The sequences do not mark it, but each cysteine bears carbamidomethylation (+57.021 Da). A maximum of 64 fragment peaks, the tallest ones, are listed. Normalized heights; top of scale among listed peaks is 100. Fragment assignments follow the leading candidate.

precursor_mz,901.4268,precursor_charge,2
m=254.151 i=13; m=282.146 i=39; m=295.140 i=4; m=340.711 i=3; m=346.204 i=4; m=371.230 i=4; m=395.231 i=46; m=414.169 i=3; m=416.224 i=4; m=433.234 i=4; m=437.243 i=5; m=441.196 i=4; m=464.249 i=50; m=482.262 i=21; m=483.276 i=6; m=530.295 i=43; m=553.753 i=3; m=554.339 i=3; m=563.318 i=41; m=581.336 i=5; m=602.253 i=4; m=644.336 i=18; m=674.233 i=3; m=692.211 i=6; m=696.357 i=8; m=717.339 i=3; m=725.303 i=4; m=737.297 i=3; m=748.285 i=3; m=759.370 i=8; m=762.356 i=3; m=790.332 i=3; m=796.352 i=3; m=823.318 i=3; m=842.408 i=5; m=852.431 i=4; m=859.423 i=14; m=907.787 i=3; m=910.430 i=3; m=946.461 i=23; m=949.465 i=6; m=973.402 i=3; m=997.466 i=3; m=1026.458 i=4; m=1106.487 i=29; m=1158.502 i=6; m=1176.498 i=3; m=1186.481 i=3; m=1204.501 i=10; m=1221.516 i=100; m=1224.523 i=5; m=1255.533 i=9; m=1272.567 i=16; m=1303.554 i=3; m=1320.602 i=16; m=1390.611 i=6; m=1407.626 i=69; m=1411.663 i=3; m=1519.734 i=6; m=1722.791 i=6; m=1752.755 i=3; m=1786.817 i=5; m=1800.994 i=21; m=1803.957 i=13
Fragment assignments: nothing assigned
ID: unassigned

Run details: Derived from Homo sapiens. The sample was digested using trypsin. Run on maXis.